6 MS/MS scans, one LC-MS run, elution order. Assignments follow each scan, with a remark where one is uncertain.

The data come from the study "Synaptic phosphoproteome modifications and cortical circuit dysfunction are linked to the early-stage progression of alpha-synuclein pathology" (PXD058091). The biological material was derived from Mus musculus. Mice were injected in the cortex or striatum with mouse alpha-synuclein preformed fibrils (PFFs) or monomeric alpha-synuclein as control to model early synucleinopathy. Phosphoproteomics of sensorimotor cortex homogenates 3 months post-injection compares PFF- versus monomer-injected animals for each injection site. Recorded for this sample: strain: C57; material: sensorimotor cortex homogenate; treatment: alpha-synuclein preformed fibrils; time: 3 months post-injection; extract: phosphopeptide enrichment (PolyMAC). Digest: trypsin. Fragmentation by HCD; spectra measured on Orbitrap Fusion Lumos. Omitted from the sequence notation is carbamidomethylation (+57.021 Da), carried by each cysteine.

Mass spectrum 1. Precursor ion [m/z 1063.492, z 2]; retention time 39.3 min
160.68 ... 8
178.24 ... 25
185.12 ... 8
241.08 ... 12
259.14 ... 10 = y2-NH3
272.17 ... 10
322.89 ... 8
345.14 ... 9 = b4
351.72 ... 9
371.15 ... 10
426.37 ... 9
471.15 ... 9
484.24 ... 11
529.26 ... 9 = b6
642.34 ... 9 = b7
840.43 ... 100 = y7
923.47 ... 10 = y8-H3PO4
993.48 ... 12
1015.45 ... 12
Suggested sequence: AGTDALLSTSTST(+79.97)PPQQNTR
Certainty: 0.60
Other candidates: AGTDALLSTS(+79.97)TSTPPQQNTR (0.05); AGTDALLS(+79.97)TSTSTPPQQNTR (0.05); AGTDALLSTSTS(+79.97)TPPQQNTR (0.05)
These differ only in where the modification sits.

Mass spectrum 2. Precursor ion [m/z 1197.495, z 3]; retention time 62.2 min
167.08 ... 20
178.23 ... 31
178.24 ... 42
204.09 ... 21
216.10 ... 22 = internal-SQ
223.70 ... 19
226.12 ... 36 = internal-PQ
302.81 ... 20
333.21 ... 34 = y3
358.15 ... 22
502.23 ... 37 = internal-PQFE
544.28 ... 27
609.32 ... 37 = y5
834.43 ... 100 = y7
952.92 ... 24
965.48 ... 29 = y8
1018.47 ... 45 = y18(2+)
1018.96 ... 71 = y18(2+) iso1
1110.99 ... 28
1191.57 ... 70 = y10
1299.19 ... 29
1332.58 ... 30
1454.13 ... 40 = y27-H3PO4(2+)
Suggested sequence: GPSSQEDESGGLEDS(+79.97)PDRGACSTPEMPQFESVK
Certainty: 0.45
Other candidates: GPSSQEDES(+79.97)GGLEDSPDRGACSTPEMPQFESVK (0.10)
These differ only in where the modification sits.

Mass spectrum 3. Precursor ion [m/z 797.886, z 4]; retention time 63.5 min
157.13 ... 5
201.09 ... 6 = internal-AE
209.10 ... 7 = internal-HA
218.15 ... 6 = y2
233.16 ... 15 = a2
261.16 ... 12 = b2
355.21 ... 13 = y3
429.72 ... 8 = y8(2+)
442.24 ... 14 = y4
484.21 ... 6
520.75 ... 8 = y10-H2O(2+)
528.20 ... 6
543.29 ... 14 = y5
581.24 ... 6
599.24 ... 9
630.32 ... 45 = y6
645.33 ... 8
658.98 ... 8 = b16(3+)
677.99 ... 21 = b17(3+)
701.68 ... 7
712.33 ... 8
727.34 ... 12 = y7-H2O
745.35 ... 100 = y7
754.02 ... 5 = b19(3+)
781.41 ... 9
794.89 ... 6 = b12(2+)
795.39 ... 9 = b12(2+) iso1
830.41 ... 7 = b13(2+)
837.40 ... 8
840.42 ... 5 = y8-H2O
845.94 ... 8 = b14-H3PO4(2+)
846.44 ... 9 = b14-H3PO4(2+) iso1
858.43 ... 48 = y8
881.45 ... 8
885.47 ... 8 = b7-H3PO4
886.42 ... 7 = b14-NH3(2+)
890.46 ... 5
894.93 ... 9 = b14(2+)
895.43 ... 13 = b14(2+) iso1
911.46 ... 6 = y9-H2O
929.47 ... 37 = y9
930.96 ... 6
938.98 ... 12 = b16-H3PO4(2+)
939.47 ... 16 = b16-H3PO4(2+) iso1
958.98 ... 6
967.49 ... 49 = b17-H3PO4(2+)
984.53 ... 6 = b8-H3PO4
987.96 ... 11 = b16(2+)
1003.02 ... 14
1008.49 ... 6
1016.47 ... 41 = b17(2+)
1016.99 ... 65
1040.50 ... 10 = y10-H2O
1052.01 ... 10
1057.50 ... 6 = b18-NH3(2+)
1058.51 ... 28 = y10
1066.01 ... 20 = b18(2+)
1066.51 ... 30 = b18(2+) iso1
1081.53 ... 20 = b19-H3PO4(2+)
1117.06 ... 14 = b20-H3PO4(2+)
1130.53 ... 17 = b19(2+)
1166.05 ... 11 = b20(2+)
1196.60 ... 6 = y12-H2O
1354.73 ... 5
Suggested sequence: FLVHRYS(+79.97)VLQQHAEADGVEALDSTSHAK
Certainty: 0.99
Molecular formula: C136H211N40O47P
Monoisotopic mass: 3187.5088 Da
Backbone bonds with an ion: 15 of 27
Order not fixed by the main ion series: F1-L2, V3-H12, A15-D16, A27-K28

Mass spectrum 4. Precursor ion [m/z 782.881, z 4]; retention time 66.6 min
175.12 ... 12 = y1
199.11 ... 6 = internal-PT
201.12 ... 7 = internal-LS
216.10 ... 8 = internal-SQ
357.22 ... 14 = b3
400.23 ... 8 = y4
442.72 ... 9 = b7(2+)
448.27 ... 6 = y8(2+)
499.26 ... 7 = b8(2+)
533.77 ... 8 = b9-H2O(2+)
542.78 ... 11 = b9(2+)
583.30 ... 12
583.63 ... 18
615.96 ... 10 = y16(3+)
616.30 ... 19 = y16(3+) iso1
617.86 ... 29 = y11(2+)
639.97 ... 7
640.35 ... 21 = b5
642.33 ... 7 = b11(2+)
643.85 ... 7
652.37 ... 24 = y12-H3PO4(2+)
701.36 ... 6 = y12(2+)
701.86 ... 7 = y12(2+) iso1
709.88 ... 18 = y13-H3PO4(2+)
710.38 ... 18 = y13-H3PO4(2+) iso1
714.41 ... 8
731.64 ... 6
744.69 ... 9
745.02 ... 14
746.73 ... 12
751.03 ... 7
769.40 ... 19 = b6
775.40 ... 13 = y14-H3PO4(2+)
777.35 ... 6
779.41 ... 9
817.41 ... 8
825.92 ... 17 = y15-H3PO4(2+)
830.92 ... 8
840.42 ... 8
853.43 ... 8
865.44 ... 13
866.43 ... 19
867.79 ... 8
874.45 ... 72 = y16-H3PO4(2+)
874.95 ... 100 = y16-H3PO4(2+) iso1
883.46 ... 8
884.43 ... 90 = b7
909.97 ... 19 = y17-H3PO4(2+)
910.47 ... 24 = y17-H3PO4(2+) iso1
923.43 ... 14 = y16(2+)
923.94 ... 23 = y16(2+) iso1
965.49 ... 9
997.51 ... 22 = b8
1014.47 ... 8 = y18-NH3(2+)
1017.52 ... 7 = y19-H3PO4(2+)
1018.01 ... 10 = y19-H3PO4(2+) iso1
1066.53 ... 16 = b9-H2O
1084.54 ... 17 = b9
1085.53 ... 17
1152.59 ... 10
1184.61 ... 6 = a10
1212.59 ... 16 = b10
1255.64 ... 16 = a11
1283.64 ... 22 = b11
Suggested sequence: RLSPWEDLSQAPTMDS(+79.97)PLEKNPRPAGR
Certainty: 0.99
Molecular formula: C131H211N40O45PS
Monoisotopic mass: 3127.4910 Da
Backbone bonds with an ion: 13 of 26
Order not fixed by the main ion series: R1-S3, P4-W5, P12-D15, P17-E19, K20-R23, P24-G26

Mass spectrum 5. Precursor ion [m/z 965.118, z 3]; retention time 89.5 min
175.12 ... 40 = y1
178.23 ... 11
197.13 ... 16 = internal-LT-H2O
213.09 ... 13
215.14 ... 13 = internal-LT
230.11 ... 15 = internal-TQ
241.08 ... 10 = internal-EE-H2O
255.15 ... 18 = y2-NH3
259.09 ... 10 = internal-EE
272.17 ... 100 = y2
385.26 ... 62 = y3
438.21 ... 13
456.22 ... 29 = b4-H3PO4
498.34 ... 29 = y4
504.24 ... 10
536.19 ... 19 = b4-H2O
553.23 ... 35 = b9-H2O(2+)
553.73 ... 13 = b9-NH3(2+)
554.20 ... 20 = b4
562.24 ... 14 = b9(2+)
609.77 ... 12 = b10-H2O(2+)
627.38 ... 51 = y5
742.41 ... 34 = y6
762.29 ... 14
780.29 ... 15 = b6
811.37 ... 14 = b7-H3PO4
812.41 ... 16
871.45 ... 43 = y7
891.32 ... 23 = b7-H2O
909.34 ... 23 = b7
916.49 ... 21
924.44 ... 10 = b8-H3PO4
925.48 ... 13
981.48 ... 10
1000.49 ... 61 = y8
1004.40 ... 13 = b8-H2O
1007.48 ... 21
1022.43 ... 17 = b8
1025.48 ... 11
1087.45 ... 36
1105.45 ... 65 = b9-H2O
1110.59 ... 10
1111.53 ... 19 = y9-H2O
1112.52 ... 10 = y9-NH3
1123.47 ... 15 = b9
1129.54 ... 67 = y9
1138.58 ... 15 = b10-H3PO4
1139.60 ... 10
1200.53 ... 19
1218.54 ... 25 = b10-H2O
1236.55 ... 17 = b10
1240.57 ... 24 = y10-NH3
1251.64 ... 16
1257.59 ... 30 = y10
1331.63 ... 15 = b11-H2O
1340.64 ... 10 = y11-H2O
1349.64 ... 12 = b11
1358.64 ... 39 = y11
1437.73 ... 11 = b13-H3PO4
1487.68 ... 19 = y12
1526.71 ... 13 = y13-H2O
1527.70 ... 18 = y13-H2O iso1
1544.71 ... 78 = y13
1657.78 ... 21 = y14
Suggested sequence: ES(+79.97)RTPEELTILGETQEEEDEILPR
Certainty: 0.65
Other candidates: ESRT(+79.97)PEELTILGETQEEEDEILPR (0.30)
These differ only in where the modification sits.

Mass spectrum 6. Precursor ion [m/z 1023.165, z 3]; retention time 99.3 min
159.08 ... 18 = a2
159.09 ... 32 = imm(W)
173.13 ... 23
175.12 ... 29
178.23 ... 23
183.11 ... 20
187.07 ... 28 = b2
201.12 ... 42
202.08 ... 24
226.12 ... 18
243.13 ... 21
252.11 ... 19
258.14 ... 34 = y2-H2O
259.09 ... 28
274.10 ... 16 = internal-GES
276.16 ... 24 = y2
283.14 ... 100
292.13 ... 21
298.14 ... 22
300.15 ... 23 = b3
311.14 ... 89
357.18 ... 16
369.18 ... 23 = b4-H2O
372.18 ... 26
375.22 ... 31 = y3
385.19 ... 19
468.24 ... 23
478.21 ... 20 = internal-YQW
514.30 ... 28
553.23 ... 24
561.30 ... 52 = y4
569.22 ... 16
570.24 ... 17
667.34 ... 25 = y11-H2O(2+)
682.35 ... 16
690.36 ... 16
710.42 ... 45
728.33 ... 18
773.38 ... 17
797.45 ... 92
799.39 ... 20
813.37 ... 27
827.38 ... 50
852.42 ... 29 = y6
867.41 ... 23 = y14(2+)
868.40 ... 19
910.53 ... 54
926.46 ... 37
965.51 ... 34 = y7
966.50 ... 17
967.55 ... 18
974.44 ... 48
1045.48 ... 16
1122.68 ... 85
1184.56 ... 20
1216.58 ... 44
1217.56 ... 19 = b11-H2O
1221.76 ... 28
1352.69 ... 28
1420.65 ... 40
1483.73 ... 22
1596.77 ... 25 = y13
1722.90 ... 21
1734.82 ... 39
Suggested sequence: ADLSNSLEEIYVHNMGESILYQWVEK
Certainty: 0.90
Molecular formula: C137H207N33O45S
Monoisotopic mass: 3066.4645 Da
Backbone bonds with an ion: 9 of 25
Order not fixed by the main ion series: A1-D2, S4-V12, N14-I19, Y21-Q22, E25-K26